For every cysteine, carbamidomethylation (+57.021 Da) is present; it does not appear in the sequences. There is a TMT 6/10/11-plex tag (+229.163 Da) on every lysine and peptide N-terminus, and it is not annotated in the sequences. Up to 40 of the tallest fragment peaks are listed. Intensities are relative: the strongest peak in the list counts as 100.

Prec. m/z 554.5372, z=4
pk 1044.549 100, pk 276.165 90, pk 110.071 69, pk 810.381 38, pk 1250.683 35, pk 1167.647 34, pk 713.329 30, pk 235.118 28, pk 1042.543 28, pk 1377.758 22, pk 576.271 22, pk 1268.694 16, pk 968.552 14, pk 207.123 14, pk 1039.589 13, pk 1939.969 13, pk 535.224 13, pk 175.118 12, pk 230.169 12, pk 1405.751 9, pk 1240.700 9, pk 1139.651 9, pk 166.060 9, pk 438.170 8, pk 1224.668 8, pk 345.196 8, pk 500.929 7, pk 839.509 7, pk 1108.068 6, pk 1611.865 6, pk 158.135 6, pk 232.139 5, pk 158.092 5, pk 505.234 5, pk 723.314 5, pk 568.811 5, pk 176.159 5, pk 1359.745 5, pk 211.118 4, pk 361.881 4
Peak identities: y1+ +R = 175.118, y2+ +T = 276.165, y4+ +ND = 505.234, y5+ +A = 576.271, y6+ +H = 713.329, y7+ +P = 810.381, b1+ +D = 345.196, b3+ +KH = 839.509, b4+ +E = 968.552, b5+ +A = 1039.589, b6+ +Q = 1167.647, b7+ +T = 1268.694, b8+ +H = 1405.751, b13+ = 1939.969, y1-NH3+ = 158.092, b7-H2O+ = 1250.683, a6+ = 1139.651, a7+ = 1240.700, a8+ = 1377.758, parent++ = 1108.068, int. HP-CO = 207.123, int. HP = 235.118, int. HAND = 438.170, int. PHAND = 535.224, Imm-H = 110.071, intact tag = 230.169
First choice: DKHEAQTHPHANDTR 99%
Modifications: only the fixed ones
Chemical formula: C87[13C]8H149N29[15N]2O30
Calculated mass: 2214.1296 Da
Precursor error: -4.5 ppm
Matched intensity: 73%
Cleavages seen: 12 of 14
Protein: HEPN domain-containing protein (NEMVEDRAFT_v1g199235, A7RMC3)
Residues: 1143-1157
Protein's organism: Nematostella vectensis
Residues whose order the peaks leave open: K2-H3, N12-D13

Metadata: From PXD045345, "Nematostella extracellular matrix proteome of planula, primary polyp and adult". Sample species: Nematostella vectensis. Sample details: material: decellularized mesoglea (extracellular matrix). Proteolysis was carried out with trypsin. Instrument | Q Exactive.